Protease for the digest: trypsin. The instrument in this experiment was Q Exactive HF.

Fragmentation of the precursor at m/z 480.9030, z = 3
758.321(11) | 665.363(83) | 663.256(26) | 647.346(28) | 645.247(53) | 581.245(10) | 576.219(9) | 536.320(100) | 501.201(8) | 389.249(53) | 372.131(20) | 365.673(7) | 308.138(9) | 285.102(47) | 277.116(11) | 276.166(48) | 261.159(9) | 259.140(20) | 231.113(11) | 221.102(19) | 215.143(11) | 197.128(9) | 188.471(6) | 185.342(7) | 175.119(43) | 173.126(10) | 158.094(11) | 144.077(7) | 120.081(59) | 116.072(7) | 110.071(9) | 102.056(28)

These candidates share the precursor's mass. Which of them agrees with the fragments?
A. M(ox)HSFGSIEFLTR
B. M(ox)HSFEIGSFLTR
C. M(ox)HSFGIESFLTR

Choice A, M(ox)HSFGSIEFLTR. Matched fragment ions of the b and y series: 9 for A, 6 for B and 7 for C.

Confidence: almost certain, 99%
Fragment annotation:
ion	m/z
immonium E	102.06
immonium H	110.07
immonium F	120.08
y1-17	158.09
y1	175.12
b2-64	221.10
y2-17	259.14
int. FL	261.16
y2	276.17
int. EF	277.12
b2	285.10
b3-64	308.14
b3	372.13
y3	389.25
y4	536.32
b5	576.22
b6-18	645.25
y5-18	647.35
b6	663.26
y5	665.36
b7-18	758.32